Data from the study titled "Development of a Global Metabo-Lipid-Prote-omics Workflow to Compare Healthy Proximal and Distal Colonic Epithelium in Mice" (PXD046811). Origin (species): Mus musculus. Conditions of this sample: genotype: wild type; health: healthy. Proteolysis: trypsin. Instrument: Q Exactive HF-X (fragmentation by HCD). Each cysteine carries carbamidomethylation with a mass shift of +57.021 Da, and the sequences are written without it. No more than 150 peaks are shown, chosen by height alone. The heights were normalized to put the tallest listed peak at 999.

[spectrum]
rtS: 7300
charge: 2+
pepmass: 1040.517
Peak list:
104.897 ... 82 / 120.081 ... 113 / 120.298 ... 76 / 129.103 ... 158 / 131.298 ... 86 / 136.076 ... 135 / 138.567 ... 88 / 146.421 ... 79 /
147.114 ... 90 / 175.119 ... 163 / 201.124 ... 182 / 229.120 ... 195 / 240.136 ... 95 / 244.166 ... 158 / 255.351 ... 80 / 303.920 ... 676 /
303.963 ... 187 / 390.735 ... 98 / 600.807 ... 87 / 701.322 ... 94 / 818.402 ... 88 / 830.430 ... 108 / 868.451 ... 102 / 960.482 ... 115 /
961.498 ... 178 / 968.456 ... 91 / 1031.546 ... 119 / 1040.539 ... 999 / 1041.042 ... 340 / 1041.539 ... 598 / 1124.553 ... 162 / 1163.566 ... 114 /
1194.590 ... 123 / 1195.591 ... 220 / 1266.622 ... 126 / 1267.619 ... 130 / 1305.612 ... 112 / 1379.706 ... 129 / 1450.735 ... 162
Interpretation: DILCQALAAYAAACQ[+0.9840]AAGIK
Confidence: favoured, 80%
Other candidates: n/a
Neutral mass: 2079.019 Da
Annotated peaks:
* 129.103 = y1-H2O
* 136.076 = immonium Y
* 147.114 = y1
* 201.124 = a2
* 229.120 = b2
* 701.322 = b6
* 961.498 = y10
* 1124.553 = y11
* 1195.591 = y12
* 1266.622 = y13
* 1267.619 = y13 13C
* 1379.706 = y14
* 1450.735 = y15